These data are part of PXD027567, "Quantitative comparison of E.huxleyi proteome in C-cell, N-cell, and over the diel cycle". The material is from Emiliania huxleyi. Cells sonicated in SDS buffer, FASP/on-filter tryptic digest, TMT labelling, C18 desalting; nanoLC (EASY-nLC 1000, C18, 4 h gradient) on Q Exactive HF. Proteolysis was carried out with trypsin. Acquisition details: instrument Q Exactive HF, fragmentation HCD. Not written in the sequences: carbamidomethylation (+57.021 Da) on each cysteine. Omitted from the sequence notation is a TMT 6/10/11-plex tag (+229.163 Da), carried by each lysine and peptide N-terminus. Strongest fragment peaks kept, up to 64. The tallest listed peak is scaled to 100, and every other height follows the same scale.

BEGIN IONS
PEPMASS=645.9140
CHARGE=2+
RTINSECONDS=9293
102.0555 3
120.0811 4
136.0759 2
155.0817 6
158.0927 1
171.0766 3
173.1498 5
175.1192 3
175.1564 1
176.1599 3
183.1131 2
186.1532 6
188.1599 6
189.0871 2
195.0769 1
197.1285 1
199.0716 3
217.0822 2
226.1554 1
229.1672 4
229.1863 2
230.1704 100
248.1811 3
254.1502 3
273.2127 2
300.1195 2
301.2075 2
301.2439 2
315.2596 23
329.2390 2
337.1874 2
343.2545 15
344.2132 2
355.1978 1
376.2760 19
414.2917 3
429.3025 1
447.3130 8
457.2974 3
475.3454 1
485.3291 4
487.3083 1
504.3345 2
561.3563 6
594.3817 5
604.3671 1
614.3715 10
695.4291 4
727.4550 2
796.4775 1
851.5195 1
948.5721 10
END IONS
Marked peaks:
- 376.2760: y1
- 447.3130: y2
- 594.3817: y3
- 695.4291: y4
- 851.5195: y6
- 948.5721: y7
- 343.2545: b1
- 429.3025: y2-18
- 315.2596: a1
- 254.1502: internal PGV
- 355.1978: internal PGVT
- 120.0811: imm F
- 230.1704: cleaved tag
Top candidate: IPGVTFAK (confidence 0.99)
Modified residues: only the fixed ones
Theoretical neutral mass: 1289.8113 Da
Error: +1.7 ppm
Explained intensity: 64%
Bond coverage: 6 of 7
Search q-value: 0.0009
Residues the ladder does not order: G3-V4